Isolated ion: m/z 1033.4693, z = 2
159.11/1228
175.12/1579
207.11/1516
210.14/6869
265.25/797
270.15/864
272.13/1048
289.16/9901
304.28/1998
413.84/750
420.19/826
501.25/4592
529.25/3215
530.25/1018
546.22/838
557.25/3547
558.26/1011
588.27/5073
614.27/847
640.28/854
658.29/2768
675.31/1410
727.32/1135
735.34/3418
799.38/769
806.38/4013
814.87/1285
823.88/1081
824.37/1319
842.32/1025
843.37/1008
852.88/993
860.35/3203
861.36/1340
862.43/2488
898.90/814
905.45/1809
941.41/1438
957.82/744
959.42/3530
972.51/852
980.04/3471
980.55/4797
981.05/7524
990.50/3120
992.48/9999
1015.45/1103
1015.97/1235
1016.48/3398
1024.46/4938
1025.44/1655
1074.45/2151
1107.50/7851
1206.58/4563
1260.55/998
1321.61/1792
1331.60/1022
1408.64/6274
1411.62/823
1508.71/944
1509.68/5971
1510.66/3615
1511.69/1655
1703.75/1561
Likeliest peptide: SFQGHTSDVN[Deamidated]SVAFSPDNR
Certainty: 99%
Explained intensity: 63% | Protein: Guanine nucleotide-binding protein (TGGT1_216880, A0A125YYR8) | Location: 105-123 | Organism: Toxoplasma gondii | Order not fixed by the main ion series: S1-Q3, P16-D17
Ions assigned: y1 = 175.12, a2 = 207.11, y2-NH3 = 272.13, y2 = 289.16, b4 = 420.19, y4 = 501.25, a5 = 529.25, b5 = 557.25, y5 = 588.27, b6-H2O = 640.28, b6 = 658.29, b7-H2O = 727.32, y6 = 735.34, y7 = 806.38, y15-H2O 2+ = 814.87, y15 2+ = 823.88, y16-H2O 2+ = 843.37, b8 = 860.35, y8 = 905.45, b9-H2O = 941.41, b9 = 959.42, y9 = 992.48, parent-H2O 2+ = 1024.46, b10 = 1074.45, y10 = 1107.50, y11 = 1206.58, b12 = 1260.55, y12 = 1321.61, b13 = 1331.60, y13 = 1408.64, y14 = 1509.68, y16 = 1703.75

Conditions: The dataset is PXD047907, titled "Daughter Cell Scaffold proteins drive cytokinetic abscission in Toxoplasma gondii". This one is from Toxoplasma gondii GT1. Sample conditions: material: tachyzoites. The protease here was trypsin. Instrument: Q Exactive.